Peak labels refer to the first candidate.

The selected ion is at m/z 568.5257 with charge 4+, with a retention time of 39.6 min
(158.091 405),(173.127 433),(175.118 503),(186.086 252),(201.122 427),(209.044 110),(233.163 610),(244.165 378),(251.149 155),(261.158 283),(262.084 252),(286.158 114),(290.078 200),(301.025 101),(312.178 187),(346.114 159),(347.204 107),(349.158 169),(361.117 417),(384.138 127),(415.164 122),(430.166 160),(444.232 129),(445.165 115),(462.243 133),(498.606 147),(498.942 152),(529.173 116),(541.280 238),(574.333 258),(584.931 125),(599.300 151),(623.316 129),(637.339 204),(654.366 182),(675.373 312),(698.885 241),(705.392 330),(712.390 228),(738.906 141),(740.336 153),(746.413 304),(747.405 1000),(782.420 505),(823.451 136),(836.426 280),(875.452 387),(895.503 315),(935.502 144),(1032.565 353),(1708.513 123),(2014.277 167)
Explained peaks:
158.091  a2+
175.118  y1+
186.086  b2+
312.178  y2+
346.114  b3+
349.158  int PGGH
361.117  int AC(+57.02)E
462.243  int PGGHL
498.606  y13+++
498.942  y13+++ iso1
529.173  b5-NH3+
541.280  y4+
599.300  int PGGHLH
637.339  y5-NH3+
654.366  y5+
698.885  y12++
738.906  y13-NH3++
747.405  y13++
782.420  y6+
895.503  y7+
1032.565  y8+
Ranked matches: {"NAC(+57.02)EAMTPGGHLHIQITQHR": "99%"}
Calculated monoisotopic mass: 2270.0797 Da; Error: -2.6 ppm; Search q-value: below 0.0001; Source protein: histidine kinase (NITMOv2_0569, A0A0K2G7U8); Species: Nitrospira moscoviensis; Precursor neutral mass: 2270.074 Da; Residues the ladder does not order: N1-A2, E4-T7, G9-L12, T17-Q18

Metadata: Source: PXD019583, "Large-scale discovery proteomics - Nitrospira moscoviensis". The sample analysed here came from Nitrospira moscoviensis. Sample details: run type: fraction series; strain: M-1; genome: NZ_CP011801.1; material: cells; medium: NOB mineral salts medium with nitrite; setting: membrane bioreactor, steady state; extract: soluble protein fraction, high pH reversed-phase fractionated; fraction: high pH fraction 8. Digestion was done with trypsin. The data come from Q Exactive.